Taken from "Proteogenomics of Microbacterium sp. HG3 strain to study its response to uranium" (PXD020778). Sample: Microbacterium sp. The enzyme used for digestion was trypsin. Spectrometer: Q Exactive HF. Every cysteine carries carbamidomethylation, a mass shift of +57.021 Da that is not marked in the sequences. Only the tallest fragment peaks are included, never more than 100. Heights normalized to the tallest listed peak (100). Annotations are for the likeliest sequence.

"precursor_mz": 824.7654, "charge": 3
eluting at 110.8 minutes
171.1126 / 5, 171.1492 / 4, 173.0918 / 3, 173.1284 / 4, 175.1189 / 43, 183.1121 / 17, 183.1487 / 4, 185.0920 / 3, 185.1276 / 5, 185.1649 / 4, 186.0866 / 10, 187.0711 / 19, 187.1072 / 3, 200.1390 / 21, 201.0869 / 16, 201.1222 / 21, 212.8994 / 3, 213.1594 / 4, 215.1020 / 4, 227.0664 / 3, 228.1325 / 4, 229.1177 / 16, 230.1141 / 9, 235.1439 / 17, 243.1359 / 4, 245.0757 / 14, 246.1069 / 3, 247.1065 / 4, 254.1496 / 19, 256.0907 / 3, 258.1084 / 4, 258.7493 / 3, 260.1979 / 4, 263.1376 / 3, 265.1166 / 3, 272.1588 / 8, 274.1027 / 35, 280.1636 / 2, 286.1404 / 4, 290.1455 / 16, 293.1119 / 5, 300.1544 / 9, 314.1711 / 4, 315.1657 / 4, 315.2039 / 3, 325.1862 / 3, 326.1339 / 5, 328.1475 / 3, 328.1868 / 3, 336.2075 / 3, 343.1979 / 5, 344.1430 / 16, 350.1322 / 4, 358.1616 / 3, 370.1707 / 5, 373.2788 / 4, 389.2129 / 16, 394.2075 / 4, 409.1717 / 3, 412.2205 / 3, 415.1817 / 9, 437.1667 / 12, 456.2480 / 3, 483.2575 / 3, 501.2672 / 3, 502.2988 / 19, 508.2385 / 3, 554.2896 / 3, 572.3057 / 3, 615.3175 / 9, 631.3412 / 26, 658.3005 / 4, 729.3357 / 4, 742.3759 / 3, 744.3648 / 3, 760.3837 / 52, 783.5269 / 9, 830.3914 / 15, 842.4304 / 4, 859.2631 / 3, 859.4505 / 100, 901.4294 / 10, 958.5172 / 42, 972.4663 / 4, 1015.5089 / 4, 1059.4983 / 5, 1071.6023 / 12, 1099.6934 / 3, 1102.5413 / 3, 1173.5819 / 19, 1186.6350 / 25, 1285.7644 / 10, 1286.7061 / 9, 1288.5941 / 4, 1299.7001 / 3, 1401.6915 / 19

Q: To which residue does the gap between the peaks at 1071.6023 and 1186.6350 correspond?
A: The match is aspartate (D): gap 115.0327, residue mass 115.0269.

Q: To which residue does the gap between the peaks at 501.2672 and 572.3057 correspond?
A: The difference is 71.0385, which corresponds to alanine (A), residue mass 71.0371.

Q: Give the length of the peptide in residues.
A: Residues: 24.

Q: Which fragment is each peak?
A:
- 175.1189: y1
- 290.1455: y2
- 389.2129: y3
- 502.2988: y4
- 631.3412: y5
- 760.3837: y6
- 859.4505: y7
- 958.5172: y8
- 1071.6023: y9
- 1186.6350: y10
- 1299.7001: y11
- 201.1222: b2
- 272.1588: b3
- 343.1979: b4
- 501.2672: b6
- 572.3057: b7
- 1102.5413: b12
- 1173.5819: b13
- 1401.6915: b15
- 243.1359: y4-NH3++
- 742.3759: y6-H2O
- 842.4304: y7-NH3
- 183.1121: b2-H2O
- 254.1496: b3-H2O
- 325.1862: b4-H2O
- 412.2205: b5-H2O
- 483.2575: b6-H2O
- 554.2896: b7-H2O
- 173.1284: a2
- 315.2039: a4
- 173.0918: AT internal
- 185.1276: AI internal
- 185.1649: LV-CO internal
- 187.0711: DA internal
- 187.1072: VD-CO internal
- 200.1390: AK internal
- 213.1594: LV internal
- 215.1020: VD internal
- 229.1177: ID internal
- 230.1141: SAA internal
- 300.1544: DAI internal
- 315.1657: AKD internal
- 328.1868: DLV internal
- 358.1616: VEE internal
- 415.1817: DDAI internal

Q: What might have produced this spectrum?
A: LSAASAATAKDDAIDLVVEELVDR
Match confidence: 99%

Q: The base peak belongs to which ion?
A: It is y7 at m/z 859.4505: the last 7 residues (VEELVDR), charge 1+.

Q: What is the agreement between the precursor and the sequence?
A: From the calculated m/z, 824.7658, an error of -0.5 ppm follows.

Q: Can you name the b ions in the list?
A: b2, b3, b4, b6, b7, b12, b13 and b15.

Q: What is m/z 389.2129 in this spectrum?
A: Ion y3 is the peak at m/z 389.2129: the last 3 residues (VDR), charge 1+.